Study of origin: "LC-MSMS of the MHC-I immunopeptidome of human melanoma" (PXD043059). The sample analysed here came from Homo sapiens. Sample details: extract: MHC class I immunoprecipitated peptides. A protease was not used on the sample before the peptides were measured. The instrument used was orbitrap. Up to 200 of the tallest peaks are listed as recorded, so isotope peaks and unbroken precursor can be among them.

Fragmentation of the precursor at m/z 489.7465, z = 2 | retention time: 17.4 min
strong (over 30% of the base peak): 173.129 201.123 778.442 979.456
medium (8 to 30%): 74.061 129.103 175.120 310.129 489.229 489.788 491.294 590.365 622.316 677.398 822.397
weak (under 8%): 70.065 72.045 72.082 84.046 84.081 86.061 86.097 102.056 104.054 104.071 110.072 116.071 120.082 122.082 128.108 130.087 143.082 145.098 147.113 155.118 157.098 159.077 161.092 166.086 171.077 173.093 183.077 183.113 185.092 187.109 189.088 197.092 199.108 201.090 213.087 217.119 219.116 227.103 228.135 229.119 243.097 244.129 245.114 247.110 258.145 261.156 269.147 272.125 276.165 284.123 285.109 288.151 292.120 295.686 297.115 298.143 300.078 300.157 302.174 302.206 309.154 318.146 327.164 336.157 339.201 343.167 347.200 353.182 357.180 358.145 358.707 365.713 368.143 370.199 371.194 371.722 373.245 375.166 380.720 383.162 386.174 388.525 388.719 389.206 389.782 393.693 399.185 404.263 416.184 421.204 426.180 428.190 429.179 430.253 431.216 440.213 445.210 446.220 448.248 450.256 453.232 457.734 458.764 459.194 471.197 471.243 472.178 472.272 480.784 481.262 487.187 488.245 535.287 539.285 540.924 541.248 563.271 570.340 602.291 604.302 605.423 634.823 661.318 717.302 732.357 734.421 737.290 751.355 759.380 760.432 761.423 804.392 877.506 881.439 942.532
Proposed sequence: GVAESSTATR
Chance of being right: 90%
Modifications: none
Molecular formula: C38H67N13O17
Precursor mass error: +0.7 ppm
Bonds covered: 8 of 9
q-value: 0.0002
Protein: Sal-like protein 2 (SALL2, Q9Y467)
Position in protein: 538-547
Order not fixed by the main ion series: G1-V2
Peak annotations:
  175.120 y1
  276.165 y2
  347.200 y3
  448.248 y4
  535.287 y5
  622.316 y6
  751.355 y7
  822.397 y8
  157.098 b2
  228.135 b3
  357.180 b4
  604.302 y6-H2O
  804.392 y8-H2O
  129.103 a2
  72.082 imm(V)
  74.061 imm(T)
  84.046 imm(E-H2O)
  102.056 imm(E)
Probably co-isolated: TVTSVSTKR (2+, m/z 489.78): b2 201.123, b3 302.174, b4 389.206, y3 404.263, y4 491.294, y5 590.365, y6 677.398, y7 778.442, y8 877.506